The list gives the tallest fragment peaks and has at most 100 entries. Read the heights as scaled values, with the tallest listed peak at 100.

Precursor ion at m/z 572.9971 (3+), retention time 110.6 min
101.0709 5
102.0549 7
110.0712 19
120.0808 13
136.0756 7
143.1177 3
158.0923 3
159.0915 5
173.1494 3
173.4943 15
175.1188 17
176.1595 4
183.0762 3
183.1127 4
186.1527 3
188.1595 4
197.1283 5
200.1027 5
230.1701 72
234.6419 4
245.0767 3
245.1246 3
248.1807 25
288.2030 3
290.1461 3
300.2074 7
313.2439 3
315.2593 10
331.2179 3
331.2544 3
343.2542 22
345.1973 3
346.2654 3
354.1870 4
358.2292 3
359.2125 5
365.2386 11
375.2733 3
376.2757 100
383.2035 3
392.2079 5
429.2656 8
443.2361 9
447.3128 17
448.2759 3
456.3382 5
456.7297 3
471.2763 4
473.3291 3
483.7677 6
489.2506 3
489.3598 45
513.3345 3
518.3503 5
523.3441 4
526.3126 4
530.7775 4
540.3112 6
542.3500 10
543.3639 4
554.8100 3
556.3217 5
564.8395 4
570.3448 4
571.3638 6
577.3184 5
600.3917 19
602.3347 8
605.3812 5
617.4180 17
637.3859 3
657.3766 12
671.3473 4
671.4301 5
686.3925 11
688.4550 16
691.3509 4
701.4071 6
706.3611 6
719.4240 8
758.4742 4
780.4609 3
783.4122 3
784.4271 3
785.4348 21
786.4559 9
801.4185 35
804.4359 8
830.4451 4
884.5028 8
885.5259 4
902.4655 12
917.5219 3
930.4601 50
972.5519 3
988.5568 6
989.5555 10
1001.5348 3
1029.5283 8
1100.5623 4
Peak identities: y1 +K[TMT6plex] (376.2757); y2 +L (489.3598); y3 +Q (617.4180); y4 +A (688.4550); b1 +[TMT6plex]-L (343.2542); b2 +K[Succinyl] (571.3638); b3 +D (686.3925); b4 +D (801.4185); b5 +E (930.4601); b6 +V (1029.5283); b7 +A (1100.5623); y3-NH3 (600.3917); y4-NH3 (671.4301); b4-H2O (783.4122); b4-H2O++ (392.2079); b5-H2O++ (456.7297); a1 (315.2593); a5 (902.4655); a6 (1001.5348); Q immonium (101.0709); E immonium (102.0549); whole tag (230.1701)
Proposed peptides:
1. [TMT6plex]-LK[Succinyl]DDEVAQLK[TMT6plex] | 0.90
Monoisotopic mass: 1715.9711 Da; Error: -1.0 ppm; Explained intensity: 50%; Bonds covered: 9 of 9

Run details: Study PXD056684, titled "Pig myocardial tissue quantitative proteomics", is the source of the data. Origin (species): Sus scrofa domesticus. Myocardial proteins were digested with trypsin on 30K filters and labelled with TMT10plex. Peptides were separated on a 50 cm C18 nano-column with a 300 min gradient and analysed on an Orbitrap Fusion by DDA with HCD fragmentation. Sample conditions: strain: Large White; material: myocardial tissue. The peptides result from digestion with trypsin. The instrument was Orbitrap Fusion, and the fragmentation method was HCD.